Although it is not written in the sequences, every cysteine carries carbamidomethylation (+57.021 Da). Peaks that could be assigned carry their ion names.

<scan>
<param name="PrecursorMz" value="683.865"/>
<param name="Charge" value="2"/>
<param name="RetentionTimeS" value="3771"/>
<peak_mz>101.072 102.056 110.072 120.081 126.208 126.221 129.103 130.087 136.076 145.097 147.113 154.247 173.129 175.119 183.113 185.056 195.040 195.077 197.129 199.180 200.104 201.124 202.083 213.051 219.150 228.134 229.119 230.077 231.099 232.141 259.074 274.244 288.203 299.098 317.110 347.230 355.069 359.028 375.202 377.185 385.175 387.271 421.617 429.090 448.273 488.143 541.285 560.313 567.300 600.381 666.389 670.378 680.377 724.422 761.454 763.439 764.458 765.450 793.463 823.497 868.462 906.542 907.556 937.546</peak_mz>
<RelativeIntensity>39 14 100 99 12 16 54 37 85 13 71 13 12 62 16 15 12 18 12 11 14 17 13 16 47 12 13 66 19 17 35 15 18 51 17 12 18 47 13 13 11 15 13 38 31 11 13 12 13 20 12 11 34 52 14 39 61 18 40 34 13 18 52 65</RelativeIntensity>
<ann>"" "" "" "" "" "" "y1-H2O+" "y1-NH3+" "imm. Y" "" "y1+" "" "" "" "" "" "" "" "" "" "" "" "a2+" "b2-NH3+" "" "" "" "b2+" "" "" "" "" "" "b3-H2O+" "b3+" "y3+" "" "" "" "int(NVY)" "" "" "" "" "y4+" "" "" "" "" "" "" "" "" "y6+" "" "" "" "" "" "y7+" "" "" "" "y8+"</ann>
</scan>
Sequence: DNSLNVYLTSIK, probability 99%
Modified residues: none; Formula: C60H99N15O21; Calculated mass: 1365.7140 Da; Intensity explained: 34%; Cleavages seen: 8 of 11; From protein: Muscle-specific protein 300 kDa (Msp300, M9MRD1); Species: Drosophila melanogaster

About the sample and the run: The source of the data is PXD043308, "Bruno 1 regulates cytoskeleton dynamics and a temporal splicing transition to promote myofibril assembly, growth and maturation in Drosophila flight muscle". The biological source of the sample is Drosophila melanogaster. Recorded for this sample: material: flight muscle. The proteins were cleaved with trypsin. The mass spectrometer used was Q Exactive HF, with HCD as the fragmentation method.